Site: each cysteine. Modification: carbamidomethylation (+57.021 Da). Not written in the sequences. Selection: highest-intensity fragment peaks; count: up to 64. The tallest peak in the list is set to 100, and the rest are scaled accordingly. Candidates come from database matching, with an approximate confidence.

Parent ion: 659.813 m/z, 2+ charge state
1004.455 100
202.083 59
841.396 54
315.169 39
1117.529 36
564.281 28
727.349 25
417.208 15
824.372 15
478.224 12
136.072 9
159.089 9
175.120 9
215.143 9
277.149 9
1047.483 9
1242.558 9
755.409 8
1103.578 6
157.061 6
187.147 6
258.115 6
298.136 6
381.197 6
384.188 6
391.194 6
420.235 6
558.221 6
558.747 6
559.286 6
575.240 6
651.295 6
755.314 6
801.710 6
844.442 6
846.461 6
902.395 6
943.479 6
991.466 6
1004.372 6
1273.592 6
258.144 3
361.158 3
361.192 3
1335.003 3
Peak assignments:
y1: 175.12
y4: 564.28
y5: 727.35
y6: 841.40
y7: 1004.46
y8: 1117.53
b2: 202.08
b3: 315.17
b4: 478.22
b7: 902.40
y6-NH3: 824.37
b3-NH3: 298.14
b5-NH3: 575.24
p-NH3++: 651.30
NIY internal: 391.19
Hits:
  SNIYNYFNQR, probability 0.99
PTMs: none | Elemental formula: C59H83N17O18 | Bonds covered: 7 of 9 | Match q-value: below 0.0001 | Precursor neutral mass: 1317.611 Da | Order not fixed by the main ion series: S1-N2, N8-Q9

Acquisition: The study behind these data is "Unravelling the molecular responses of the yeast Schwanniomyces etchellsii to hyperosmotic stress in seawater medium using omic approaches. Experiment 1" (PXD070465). Recorded for this sample: organism: Schwanniomyces etchellsii; strain: CECT 11406; material: yeast cells. Enzyme: trypsin. The measurements were made on TripleTOF 6600+.